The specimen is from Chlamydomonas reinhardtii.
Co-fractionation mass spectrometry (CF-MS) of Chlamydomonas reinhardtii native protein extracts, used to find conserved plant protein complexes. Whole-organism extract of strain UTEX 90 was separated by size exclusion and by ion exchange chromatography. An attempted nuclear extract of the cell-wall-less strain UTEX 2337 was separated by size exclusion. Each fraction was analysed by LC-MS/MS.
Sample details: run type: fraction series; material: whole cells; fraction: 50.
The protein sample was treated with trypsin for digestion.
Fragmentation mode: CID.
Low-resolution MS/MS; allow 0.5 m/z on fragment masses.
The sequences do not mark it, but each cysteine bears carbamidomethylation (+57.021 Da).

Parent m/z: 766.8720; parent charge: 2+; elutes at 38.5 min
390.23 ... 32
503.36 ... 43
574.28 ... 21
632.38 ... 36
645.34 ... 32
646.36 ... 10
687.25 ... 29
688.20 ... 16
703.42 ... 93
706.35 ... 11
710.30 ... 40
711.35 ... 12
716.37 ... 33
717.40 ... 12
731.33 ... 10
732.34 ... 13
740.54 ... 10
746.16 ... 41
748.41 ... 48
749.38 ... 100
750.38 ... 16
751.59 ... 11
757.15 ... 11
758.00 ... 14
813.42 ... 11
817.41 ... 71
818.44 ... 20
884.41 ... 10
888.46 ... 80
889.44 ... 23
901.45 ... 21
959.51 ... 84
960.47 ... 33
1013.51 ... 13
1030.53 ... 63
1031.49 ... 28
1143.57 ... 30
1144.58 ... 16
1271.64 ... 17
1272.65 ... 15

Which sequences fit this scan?
MEELAAANAELQSR
Certainty: confident

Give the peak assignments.
390.23 y(3) | 503.36 y(4) | 632.38 y(5) | 703.42 y(6) | 817.41 y(7) | 888.46 y(8) | 959.51 y(9) | 1030.53 y(10) | 1272.65 y(12) | 574.28 b(5) | 645.34 b(6) | 716.37 b(7) | 901.45 b(9) | 1271.64 b(12) | 813.42 b(8)-NH3 | 884.41 b(9)-NH3 | 1013.51 b(10)-NH3 or y(10)-NH3 | 1143.57 y(11) or b(11) | 758.00 precursor-H2O 2+ | 646.36 b(6) isotope | 717.40 b(7) isotope | 818.44 y(7) isotope | 889.44 y(8) isotope | 960.47 y(9) isotope | 1031.49 y(10) isotope